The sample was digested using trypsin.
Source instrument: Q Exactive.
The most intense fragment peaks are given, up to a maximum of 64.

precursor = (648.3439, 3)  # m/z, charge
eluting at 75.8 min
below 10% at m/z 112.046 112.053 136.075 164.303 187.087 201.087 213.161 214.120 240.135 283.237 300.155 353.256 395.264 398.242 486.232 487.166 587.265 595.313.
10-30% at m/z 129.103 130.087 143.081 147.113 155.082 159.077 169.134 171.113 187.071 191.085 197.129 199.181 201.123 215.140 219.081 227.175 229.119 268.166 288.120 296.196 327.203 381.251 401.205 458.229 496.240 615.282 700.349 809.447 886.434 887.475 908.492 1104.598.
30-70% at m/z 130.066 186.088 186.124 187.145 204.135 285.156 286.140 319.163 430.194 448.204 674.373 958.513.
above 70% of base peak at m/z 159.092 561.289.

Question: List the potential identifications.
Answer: ITGEVAEWVANVLIEDGK (prob. 99%)

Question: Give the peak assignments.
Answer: [(129.103, "y(1)-H2O"), (130.087, "y(1)-NH3"), (147.113, "y(1)"), (159.077, "int. TG"), (159.092, "imm(W)"), (171.113, "int. VA"), (186.088, "int. AN"), (186.124, "y(2)-H2O"), (187.071, "int. GE"), (187.145, "a(2)"), (197.129, "b(2)-H2O"), (199.181, "int. LI-CO"), (201.087, "int. AE"), (201.123, "int. EV-CO"), (204.135, "y(2)"), (213.161, "int. VL"), (214.120, "int. NV"), (215.140, "b(2)"), (227.175, "int. LI"), (229.119, "int. EV"), (285.156, "int. VAN"), (286.140, "int. GEV"), (288.120, "int. TGE"), (300.155, "int. EVA"), (319.163, "y(3)"), (327.203, "int. NVL"), (398.242, "int. ANVL"), (401.205, "b(4)"), (430.194, "y(4)-H2O"), (448.204, "y(4)"), (486.232, "int. VAEW"), (561.289, "y(5)"), (674.373, "y(6)"), (700.349, "b(7)"), (886.434, "b(8)"), (887.475, "y(8)"), (958.513, "y(9)")]

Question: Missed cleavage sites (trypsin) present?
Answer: No missed cleavages.

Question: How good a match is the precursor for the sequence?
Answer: The computed m/z is 648.3422; the error is therefore +2.6 ppm.

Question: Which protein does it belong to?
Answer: C_GCAxxG_C_C family protein (TPE_0928, S6A892, Treponema pedis), residues 134 to 151.